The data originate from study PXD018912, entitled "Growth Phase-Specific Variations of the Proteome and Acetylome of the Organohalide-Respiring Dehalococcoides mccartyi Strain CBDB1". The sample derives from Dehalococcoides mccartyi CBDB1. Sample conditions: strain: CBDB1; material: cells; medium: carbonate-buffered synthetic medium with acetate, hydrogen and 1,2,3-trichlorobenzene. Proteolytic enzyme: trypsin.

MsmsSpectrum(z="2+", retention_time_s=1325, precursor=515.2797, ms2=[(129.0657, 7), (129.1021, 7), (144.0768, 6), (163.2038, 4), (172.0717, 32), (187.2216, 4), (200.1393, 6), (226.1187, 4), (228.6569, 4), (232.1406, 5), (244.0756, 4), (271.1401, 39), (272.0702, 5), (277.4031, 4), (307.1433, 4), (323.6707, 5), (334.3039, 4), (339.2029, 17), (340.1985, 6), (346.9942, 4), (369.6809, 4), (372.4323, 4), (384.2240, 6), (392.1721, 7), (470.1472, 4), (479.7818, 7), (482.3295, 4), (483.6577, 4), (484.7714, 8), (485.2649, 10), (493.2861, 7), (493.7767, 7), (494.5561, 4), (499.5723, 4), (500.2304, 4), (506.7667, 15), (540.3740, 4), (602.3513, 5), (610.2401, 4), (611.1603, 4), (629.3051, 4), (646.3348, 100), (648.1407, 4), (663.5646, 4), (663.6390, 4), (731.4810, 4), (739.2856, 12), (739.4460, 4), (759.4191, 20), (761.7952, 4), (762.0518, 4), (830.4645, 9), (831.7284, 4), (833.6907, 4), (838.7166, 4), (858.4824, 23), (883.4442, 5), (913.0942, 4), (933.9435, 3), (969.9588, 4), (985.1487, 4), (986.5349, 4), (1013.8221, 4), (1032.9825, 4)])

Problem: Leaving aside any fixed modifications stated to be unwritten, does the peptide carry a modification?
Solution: Yes - carbamylation on the N-terminus and carbamidomethylation on C7.

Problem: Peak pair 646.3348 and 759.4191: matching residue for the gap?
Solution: Subtraction gives 113.0843, which matches the residue mass of leucine or isoleucine (L/I) (113.0841).

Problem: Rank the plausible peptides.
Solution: (+43.01)-QVIPNKC(+57.02)K - highly likely, 90%

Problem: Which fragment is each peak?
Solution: y2 at 307.1433; y5 at 646.3348; y5 2+ at 323.6707; y6 at 759.4191; y7 at 858.4824; b1 at 172.0717; b2 at 271.1401; b3 at 384.2240; b7 at 883.4442; y1-H2O at 129.1021; y5-NH3 at 629.3051; a1 at 144.0768; precursor-NH3 2+ at 506.7667; internal PNK at 340.1985; internal PNKC(+57.02) at 500.2304